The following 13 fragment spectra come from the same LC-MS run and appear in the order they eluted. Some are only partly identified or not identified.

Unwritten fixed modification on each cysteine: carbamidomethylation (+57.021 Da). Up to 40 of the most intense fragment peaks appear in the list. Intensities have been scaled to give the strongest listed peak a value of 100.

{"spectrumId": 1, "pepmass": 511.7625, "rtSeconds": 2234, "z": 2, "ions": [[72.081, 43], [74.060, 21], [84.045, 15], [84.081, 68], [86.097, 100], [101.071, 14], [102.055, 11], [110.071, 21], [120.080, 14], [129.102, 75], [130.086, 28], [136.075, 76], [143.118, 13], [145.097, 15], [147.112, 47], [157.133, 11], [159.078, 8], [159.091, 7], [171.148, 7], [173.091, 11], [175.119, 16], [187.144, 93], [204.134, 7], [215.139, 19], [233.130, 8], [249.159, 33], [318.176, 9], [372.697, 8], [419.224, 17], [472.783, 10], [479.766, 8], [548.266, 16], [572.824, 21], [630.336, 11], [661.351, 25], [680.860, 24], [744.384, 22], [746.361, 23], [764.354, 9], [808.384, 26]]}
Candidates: {"TLM[Oxidation]LQ[Deamidated]TGGGK": "99%"}
Elemental formula: C42H75N11O16S; Precursor mass error: -0.9 ppm; Intensity explained: 58%; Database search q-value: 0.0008
Matched peaks: immonium L/I at 86.097, a2 at 187.144, y1-H2O at 129.102, immonium K-NH3 at 84.081, y1 at 147.112, y1-NH3 at 130.086, y8 at 808.384, y7 at 661.351, y8-CH4SO at 744.384, a1 at 74.060, b2 at 215.139, y5 at 419.224, y6 at 548.266, y4 at 318.176, TG internal at 159.078, parent-CH4SO 2+ at 479.766, y2 at 204.134

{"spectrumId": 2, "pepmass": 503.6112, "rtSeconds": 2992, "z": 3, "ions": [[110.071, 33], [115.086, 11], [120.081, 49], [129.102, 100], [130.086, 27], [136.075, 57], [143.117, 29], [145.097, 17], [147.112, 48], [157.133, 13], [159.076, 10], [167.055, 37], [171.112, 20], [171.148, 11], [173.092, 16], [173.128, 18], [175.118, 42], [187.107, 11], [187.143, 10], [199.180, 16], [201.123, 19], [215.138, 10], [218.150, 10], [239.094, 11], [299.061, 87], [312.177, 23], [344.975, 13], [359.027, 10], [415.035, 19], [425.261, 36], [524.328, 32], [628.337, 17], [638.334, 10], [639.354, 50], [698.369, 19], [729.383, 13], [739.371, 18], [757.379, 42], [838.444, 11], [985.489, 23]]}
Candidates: {"LTREQQ[Deamidated]LDVLHR": "95%", "LTREQ[Deamidated]QLDVLHR": "5%"}
Localization is not certain.
Elemental formula: C64H109N21O21; Precursor mass error: +0.7 ppm; Intensity explained: 35%; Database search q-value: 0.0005
Matched peaks (first sequence): y5 at 639.354, y1 at 175.118, b6 at 757.379, y3 at 425.261, immonium H at 110.071, y4 at 524.328, y2 at 312.177, b8 at 985.489, y11 2+ at 698.369, b6-H2O at 739.371, b5 at 628.337, a6 at 729.383, a2 at 187.143, b2 at 215.138

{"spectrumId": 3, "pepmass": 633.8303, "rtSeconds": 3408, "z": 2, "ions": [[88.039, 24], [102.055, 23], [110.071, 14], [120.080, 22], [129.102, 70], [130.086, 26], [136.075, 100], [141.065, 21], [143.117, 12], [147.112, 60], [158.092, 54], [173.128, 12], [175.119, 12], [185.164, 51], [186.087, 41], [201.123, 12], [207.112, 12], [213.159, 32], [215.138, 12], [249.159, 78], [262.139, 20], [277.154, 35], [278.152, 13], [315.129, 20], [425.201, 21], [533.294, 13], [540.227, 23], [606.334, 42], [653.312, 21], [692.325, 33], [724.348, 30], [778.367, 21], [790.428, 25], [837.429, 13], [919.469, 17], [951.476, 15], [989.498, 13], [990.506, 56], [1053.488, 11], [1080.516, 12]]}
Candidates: {"VIITM[Oxidation]PETMSK as its M+1 isotope": "45%"}
Matched peaks: y1-H2O at 129.102, y1 at 147.112, y9-CH4SO isotope at 990.506, a2 at 185.164, y6 at 692.325, b2 at 213.159, y1-NH3 at 130.086, immonium E at 102.055, y9-CH4SO at 989.498, y9 at 1053.488

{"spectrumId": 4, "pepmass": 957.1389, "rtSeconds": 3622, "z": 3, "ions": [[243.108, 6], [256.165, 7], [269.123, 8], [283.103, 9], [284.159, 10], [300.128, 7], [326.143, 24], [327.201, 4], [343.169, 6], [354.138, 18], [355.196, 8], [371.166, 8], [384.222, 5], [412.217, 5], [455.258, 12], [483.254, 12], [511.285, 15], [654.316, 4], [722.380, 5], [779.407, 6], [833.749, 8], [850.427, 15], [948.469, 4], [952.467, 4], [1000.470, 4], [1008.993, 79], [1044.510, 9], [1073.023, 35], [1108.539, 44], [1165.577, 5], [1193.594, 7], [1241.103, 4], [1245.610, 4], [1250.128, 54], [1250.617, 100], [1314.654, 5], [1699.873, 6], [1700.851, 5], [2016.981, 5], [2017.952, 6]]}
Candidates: {"GANGAP[Oxidation]GIAGAP[Oxidation]GFP[Oxidation]GARGPSGPQGPGGPP[Oxidation]GPK": "35%"}
Matched peaks: y22 2+ at 1008.993, y28 2+ at 1250.128, y25 2+ at 1108.539, y24 2+ at 1073.023, b5-NH3 at 354.138, y19 2+ at 850.427, y5 at 511.285, P[Oxidation]GIAGA internal at 483.254, y3-NH3 at 284.159, b4-NH3 at 283.103, y23 2+ at 1044.510, GPGG internal at 269.123, AP[Oxidation]GI internal at 355.196, b5 at 371.166, b4 at 300.128, y27 2+ at 1193.594, y9 at 779.407, a5 at 343.169, b3 at 243.108, y8 at 722.380, y22 at 2016.981, P[Oxidation]GIAG internal at 412.217, y21 2+ at 952.467, y14 at 1245.610, y28-H2O 2+ at 1241.103, b8 at 654.316, y22-NH3 2+ at 1000.470

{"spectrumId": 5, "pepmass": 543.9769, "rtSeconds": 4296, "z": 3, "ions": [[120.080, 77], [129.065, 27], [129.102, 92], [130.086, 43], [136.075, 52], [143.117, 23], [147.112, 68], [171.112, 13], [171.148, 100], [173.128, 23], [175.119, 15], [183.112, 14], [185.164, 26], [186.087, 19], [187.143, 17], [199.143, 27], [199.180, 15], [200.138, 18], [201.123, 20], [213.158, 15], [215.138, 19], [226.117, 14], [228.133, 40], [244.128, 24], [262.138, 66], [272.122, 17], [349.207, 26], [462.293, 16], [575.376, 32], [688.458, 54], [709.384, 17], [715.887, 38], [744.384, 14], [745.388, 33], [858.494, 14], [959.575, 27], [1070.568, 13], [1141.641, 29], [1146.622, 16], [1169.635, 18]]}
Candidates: {"VVGGAVPRQFIGSVDK as its M+1 isotope": "90%"}
Elemental formula: C73H121N21O21; Intensity explained: 50%; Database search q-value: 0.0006
Matched peaks: a2 at 171.148, y1-H2O at 129.102, immonium F at 120.080, y1 at 147.112, y2 at 262.138, y1-NH3 at 130.086, GAV internal at 228.133, y14 2+ at 715.887, b2 at 199.143, y2-H2O at 244.128, GGA internal at 186.087, y10 at 1146.622

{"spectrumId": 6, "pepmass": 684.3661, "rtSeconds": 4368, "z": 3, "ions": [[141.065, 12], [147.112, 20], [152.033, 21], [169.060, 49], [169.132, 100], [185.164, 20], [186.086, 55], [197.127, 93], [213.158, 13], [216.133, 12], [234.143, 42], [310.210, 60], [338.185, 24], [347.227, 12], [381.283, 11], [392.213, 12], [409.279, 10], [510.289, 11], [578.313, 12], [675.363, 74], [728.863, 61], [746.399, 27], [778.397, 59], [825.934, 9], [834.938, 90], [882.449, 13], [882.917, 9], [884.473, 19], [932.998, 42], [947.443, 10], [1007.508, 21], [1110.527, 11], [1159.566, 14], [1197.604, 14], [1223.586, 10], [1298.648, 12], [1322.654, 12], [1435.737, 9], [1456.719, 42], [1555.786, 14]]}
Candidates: {"GQPVLVGTTSVERSEYLSK as its M+1 isotope": "99%"}
Elemental formula: C89H148N24O31; Intensity explained: 74%; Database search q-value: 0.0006
Matched peaks: PV-CO internal at 169.132, PV internal at 197.127, y15 2+ at 834.938, y13 2+ at 728.863, PVL internal at 310.210, y14 2+ at 778.397, b2 at 186.086, b2-NH3 at 169.060, y2 at 234.143, y13 at 1456.719, y17 2+ at 932.998, y1 at 147.112, VL-CO internal at 185.164, y16 2+ at 884.473, y10 at 1197.604, y14 at 1555.786, VL internal at 213.158, y11 at 1298.648, y2-H2O at 216.133, y3 at 347.227, y4 at 510.289, PVLV internal at 409.279, y15-H2O 2+ at 825.934

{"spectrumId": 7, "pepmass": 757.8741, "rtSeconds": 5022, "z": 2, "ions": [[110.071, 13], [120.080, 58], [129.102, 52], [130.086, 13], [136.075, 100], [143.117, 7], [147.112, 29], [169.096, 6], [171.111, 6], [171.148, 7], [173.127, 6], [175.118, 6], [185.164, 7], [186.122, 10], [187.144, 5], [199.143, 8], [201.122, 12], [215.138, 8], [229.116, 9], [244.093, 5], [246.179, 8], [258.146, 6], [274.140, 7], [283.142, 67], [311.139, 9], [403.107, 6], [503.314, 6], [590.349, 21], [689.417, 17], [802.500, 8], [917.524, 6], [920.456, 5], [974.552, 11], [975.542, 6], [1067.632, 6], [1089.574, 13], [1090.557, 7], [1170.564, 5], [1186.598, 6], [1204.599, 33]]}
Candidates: {"YFN[Deamidated]DGDIVSGTVVK": "90%"}
Elemental formula: C68H103N15O24; Precursor mass error: +2.4 ppm; Intensity explained: 82%
Matched peaks: immonium Y at 136.075, a2 at 283.142, immonium F at 120.080, y1-H2O at 129.102, y12 at 1204.599, y1 at 147.112, y6 at 590.349, y7 at 689.417, y11 at 1089.574, y1-NH3 at 130.086, TV internal at 201.122, y10 at 974.552, DI internal at 229.116, b2 at 311.139, VV internal at 199.143, y2 at 246.179, y8 at 802.500, VV-CO internal at 171.148, y5 at 503.314, N[Deamidated]DGD internal at 403.107, TV-CO internal at 173.127, y12-H2O at 1186.598, y9 at 917.524, GTV internal at 258.146

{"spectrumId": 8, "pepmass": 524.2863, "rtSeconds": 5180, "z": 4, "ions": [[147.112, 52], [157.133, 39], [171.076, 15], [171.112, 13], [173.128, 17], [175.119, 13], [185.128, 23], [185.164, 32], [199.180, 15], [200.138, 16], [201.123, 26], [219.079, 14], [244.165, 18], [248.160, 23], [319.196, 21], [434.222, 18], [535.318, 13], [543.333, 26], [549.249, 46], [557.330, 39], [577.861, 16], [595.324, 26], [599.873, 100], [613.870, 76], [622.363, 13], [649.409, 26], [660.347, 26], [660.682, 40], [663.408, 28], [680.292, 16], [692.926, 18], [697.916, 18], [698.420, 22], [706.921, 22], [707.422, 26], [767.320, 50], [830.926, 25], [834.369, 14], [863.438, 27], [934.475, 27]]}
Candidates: {"LGYLRVPRGTIVSMDDATK as its M+2 isotope": "99%"}
Elemental formula: C91H154N26O28S; Intensity explained: 50%; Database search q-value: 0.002
Matched peaks: b11 2+ at 613.870, y1 at 147.112, y7 at 767.320, y5 at 549.249, y18 3+ isotope at 660.682, b10 2+ at 557.330, b12 2+ at 663.408, y18 3+ at 660.347, b13 2+ isotope at 707.422, y2 at 248.160, b13 2+ at 706.921, b13-H2O 2+ isotope at 698.420, y3 at 319.196, b13-H2O 2+ at 697.916, y4 at 434.222, y6 at 680.292, SM internal at 219.079, b2 at 171.112

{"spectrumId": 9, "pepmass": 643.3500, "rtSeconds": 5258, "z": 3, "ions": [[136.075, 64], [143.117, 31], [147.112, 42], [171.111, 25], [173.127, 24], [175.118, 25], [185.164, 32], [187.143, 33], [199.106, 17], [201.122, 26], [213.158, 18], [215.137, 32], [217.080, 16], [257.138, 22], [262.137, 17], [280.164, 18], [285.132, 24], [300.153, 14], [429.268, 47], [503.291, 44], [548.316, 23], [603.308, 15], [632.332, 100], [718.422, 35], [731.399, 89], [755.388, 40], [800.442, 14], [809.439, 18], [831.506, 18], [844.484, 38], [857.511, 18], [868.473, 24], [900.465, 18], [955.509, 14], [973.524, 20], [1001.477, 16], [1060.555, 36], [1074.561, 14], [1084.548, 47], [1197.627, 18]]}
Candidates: {"KPASVE[Methyl]ELSELVEAERK": "40%", "KPASVEE[Methyl]LSELVEAERK": "40%", "K[Methyl]PASVEELSELVEAERK": "5%"}
Localization is not certain.
Matched peaks (first sequence): y5 at 632.332, y6 at 731.399, b10 at 1084.548, y4 at 503.291, y1 at 147.112, b7 at 755.388, y7 at 844.484, y9 at 1060.555, LV-CO internal at 185.164, LS internal at 201.122, LS-CO internal at 173.127, b8 at 868.473, y8 at 973.524, y16 2+ at 900.465, b3-NH3 at 280.164, b11 at 1197.627, LV internal at 213.158, SE internal at 217.080, b9 at 955.509, VEA internal at 300.153

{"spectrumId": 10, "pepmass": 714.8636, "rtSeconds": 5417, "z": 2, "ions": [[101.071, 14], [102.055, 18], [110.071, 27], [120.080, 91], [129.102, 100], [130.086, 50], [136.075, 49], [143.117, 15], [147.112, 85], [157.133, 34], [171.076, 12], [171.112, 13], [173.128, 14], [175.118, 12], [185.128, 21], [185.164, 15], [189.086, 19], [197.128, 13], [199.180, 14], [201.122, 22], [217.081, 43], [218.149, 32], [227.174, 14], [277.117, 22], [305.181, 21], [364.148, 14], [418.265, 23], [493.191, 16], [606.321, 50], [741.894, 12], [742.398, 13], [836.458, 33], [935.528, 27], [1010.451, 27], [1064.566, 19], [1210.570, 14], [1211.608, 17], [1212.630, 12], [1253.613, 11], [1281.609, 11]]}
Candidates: {"TDFEVFRDLSAK as its M+1 isotope": "99%"}
Elemental formula: C64H98N16O21; Intensity explained: 70%; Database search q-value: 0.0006
Matched peaks: y1-H2O at 129.102, immonium F at 120.080, y1 at 147.112, y1-NH3 at 130.086, y10 2+ at 606.321, b2 at 217.081, y7 at 836.458, y2 at 218.149, y8 at 935.528, b8 at 1010.451, y4 at 418.265, y2-NH3 at 201.122, FE internal at 277.117, y3 at 305.181, a2 at 189.086, y9 at 1064.566, immonium E at 102.055, b4 at 493.191, b3 at 364.148, b10 at 1210.570, b11 at 1281.609, a11 at 1253.613

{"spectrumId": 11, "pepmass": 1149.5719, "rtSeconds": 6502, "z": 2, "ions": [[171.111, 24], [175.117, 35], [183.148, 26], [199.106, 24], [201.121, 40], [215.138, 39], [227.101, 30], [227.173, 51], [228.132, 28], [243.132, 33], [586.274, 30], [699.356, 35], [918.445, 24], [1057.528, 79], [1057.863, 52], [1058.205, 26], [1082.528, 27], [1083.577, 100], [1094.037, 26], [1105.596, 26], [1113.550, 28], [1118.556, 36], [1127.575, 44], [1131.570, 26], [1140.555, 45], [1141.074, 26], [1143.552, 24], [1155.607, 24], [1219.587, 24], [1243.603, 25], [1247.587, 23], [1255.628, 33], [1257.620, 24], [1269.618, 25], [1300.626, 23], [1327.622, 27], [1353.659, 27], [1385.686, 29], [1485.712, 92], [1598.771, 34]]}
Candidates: {"IEDDILITEGDPENLSASLPR as its M+1 isotope": "80%"}
Matched peaks: y10 at 1083.577, y14 at 1485.712, parent-NH3 2+ at 1140.555, a2 at 215.138, y1 at 175.117, b6 at 699.356, y15 at 1598.771, b2 at 243.132, y12 at 1255.628, b5 at 586.274

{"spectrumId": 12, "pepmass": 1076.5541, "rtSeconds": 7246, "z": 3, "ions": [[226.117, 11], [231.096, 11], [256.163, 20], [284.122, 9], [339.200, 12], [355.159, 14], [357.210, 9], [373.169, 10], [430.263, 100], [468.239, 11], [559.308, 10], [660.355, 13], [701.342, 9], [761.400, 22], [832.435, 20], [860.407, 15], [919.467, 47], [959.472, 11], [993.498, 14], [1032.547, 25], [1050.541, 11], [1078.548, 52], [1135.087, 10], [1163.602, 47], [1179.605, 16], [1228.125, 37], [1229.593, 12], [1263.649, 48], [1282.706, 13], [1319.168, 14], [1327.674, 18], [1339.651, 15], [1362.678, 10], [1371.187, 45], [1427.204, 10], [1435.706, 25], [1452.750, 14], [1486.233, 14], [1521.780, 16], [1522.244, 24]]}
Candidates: {"IAATESQAEGIGLFRTELCFLSATTEPSVK as its M+1 isotope": "99%"}
Elemental formula: C141H228N36O48S; Intensity explained: 82%; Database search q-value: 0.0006
Matched peaks: y4 at 430.263, y19 2+ at 1078.548, y23 2+ at 1263.649, y9 at 919.467, y21 2+ at 1163.602, y25 2+ at 1371.187, y22 2+ at 1228.125, y10 at 1032.547, y26 2+ at 1435.706, y7 at 761.400, b3 at 256.163, y8 at 832.435, y24 2+ at 1327.674, y11 at 1179.605, y12 at 1339.651, y17 2+ at 993.498, y24-NH3 2+ at 1319.168, y27 2+ at 1486.233, y6 at 660.355, b4-H2O at 339.200, TE internal at 231.096, b5-H2O at 468.239, AATE internal at 373.169, y20 2+ at 1135.087, y25-NH3 2+ at 1362.678, y26-NH3 2+ at 1427.204, y5 at 559.308, b4 at 357.210, b7 at 701.342

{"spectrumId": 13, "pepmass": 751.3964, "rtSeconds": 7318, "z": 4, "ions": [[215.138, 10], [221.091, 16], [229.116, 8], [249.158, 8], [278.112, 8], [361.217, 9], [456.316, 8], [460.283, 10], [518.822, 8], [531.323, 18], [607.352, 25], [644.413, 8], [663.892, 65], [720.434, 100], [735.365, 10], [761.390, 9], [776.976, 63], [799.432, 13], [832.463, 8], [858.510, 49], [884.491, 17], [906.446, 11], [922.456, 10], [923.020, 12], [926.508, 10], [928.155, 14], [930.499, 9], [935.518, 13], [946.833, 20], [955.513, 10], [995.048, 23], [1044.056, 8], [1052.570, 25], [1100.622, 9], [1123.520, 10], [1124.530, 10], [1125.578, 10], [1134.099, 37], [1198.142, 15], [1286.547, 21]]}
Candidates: {"YGGTEVKYDGSEYLLLNARDILAVVSR as its M+1 isotope": "99%"}
Elemental formula: C134H213N35O43; Intensity explained: 75%; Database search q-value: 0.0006
Matched peaks: y13 2+ at 720.434, y12 2+ at 663.892, y14 2+ at 776.976, y15 2+ at 858.510, y20 2+ at 1134.099, y19 2+ at 1052.570, y11 2+ at 607.352, y18 2+ at 995.048, b12 at 1286.547, y26 3+ at 946.833, y5 at 531.323, b2 at 221.091, y21 2+ at 1198.142, y16 2+ at 923.020, b7 at 735.365, y4 at 460.283, y20-NH3 2+ at 1125.578, y3 at 361.217, y6 at 644.413, b3 at 278.112, EV internal at 229.116, y19-NH3 2+ at 1044.056

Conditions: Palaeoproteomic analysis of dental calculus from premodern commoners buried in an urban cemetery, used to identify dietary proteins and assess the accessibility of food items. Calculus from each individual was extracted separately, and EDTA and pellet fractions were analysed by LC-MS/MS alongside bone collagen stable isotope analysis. Experimental condition: organism: Homo sapiens; material: dental calculus (archaeological). The peptides come from proteins digested with trypsin. Spectra from Q Exactive Plus, fragmentation method HCD.